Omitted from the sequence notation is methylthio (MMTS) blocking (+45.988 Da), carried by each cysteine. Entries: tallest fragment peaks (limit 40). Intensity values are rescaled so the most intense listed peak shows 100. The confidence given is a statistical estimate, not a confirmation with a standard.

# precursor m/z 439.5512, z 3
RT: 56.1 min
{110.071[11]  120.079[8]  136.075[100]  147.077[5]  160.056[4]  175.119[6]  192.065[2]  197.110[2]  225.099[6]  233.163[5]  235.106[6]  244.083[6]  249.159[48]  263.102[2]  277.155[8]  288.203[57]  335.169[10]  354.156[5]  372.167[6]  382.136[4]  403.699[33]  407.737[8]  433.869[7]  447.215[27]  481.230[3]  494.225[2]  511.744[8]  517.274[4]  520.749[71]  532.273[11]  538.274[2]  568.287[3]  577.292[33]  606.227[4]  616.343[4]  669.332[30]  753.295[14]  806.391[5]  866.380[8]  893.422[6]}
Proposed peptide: YLFSHHQ(deam)DLR
Confidence: 98%
Formula: C60H85N17O17; Share of listed intensity explained: 86%; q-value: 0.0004; Observed mass: 1315.632 Da; Order not fixed by the main ion series: Q7-D8
Identified fragments:
{110.071[11][Imm-H]  120.079[8][Imm-F]  136.075[100][Imm-Y]  147.077[5][unassigned]  160.056[4][unassigned]  175.119[6][y1+]  192.065[2][unassigned]  197.110[2][unassigned]  225.099[6][SH internal]  233.163[5][unassigned]  235.106[6][FS internal]  244.083[6][unassigned]  249.159[48][a2+]  263.102[2][unassigned]  277.155[8][b2+]  288.203[57][y2+]  335.169[10][y5++]  354.156[5][FSH-H2O internal]  372.167[6][FSH internal]  382.136[4][HQ(deam)D internal]  403.699[33][y6++]  407.737[8][unassigned]  433.869[7][unassigned]  447.215[27][y7++]  481.230[3][unassigned]  494.225[2][unassigned]  511.744[8][y8-H2O++]  517.274[4][unassigned]  520.749[71][y8++]  532.273[11][y4+]  538.274[2][unassigned]  568.287[3][y9-H2O++]  577.292[33][y9++]  606.227[4][unassigned]  616.343[4][unassigned]  669.332[30][y5+]  753.295[14][unassigned]  806.391[5][y6+]  866.380[8][unassigned]  893.422[6][y7+]}

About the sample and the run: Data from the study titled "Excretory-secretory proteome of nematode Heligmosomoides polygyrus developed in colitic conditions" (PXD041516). Organism: Heligmosomoides polygyrus bakeri. Protein cleavage by trypsin. Run on LTQ Orbitrap Elite.